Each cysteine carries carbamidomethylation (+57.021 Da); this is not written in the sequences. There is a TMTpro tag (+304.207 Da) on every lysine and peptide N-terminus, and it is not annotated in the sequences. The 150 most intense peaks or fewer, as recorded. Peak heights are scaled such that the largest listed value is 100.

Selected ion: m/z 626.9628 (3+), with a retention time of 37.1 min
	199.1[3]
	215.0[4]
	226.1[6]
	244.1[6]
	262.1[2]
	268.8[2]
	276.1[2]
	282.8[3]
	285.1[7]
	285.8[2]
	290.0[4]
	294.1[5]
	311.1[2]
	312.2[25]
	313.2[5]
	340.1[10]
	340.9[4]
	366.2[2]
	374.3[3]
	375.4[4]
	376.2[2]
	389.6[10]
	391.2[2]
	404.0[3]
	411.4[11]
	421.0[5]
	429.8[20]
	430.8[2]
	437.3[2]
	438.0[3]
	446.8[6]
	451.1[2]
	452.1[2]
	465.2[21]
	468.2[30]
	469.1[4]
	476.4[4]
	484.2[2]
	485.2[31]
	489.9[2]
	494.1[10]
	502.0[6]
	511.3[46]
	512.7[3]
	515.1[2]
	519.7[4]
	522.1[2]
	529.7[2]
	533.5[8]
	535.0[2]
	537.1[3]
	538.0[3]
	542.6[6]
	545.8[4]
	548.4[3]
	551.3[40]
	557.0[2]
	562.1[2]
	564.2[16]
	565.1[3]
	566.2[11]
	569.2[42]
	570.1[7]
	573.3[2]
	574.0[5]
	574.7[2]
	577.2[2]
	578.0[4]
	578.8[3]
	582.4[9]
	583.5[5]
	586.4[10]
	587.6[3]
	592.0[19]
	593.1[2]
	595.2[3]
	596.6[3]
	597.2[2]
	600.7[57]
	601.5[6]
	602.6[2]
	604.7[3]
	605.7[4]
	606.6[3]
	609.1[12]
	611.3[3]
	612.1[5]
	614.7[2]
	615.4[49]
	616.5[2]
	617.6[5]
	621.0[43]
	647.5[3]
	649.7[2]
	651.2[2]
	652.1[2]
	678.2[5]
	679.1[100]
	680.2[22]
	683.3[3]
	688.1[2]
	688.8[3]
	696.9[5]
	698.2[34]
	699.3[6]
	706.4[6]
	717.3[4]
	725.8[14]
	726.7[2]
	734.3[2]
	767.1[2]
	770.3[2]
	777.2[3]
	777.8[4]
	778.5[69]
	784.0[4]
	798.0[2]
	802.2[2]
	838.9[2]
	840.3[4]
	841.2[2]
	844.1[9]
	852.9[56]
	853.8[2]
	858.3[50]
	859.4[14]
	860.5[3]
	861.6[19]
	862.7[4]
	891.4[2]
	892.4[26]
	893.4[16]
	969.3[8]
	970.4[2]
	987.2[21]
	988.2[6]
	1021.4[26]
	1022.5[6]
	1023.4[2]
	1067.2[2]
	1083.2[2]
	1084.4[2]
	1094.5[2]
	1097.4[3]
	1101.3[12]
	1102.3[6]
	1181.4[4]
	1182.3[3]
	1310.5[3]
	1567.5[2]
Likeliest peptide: CVDVNECETGVHR (99%)
PTMs: only the fixed ones
Formula: C69[13C]7H124N22[15N]2O27S2
Precursor mass error: -1.0 ppm
Explained intensity: 68%
Bonds covered: 11 of 12
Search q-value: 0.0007
Protein match: Fibulin-2 (FBLN2, P98095)
Neutral mass: 1877.867 Da
Order not shown by the fragments: G10-V11
What each peak is: 312.2 is y2; 468.2 is y4; 569.2 is y5; 698.2 is y6; 858.3 is y7; 429.8 is y7(2+); 987.2 is y8; 494.1 is y8(2+); 1101.3 is y9; 551.3 is y9(2+); 600.7 is y10(2+); 465.2 is b1; 564.2 is b2; 679.1 is b3; 340.1 is b3(2+); 778.5 is b4; 389.6 is b4(2+); 892.4 is b5; 1021.4 is b6; 511.3 is b6(2+); 1181.4 is b7; 1310.5 is b8; 852.9 is b12(2+); 294.1 is y2-H2O; 451.1 is y4-NH3; 969.3 is y8-H2O; 485.2 is y8-H2O(2+); 582.4 is b7-H2O(2+); 725.8 is b10-H2O(2+); 621.0 is precursor-H2O(3+); 469.1 is y4 iso1; 565.1 is b2 iso1; 570.1 is y5 iso1; 680.2 is b3 iso1; 699.3 is y6 iso1; 859.4 is y7 iso1; 893.4 is b5 iso1; 970.4 is y8-H2O iso1; 988.2 is y8 iso1; 1022.5 is b6 iso1; 1102.3 is y9 iso1; 1182.3 is b7 iso1

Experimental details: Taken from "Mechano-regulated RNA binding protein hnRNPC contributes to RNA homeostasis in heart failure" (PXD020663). Species sampled: Homo sapiens. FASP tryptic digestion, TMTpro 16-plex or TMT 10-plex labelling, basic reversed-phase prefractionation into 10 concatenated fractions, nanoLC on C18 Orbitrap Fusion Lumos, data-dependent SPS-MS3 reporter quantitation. Peptides were produced with trypsin as the protease. MS2 spectra: CID, acquired on Orbitrap Fusion Lumos. Expect fragment mass errors of up to 0.5 m/z.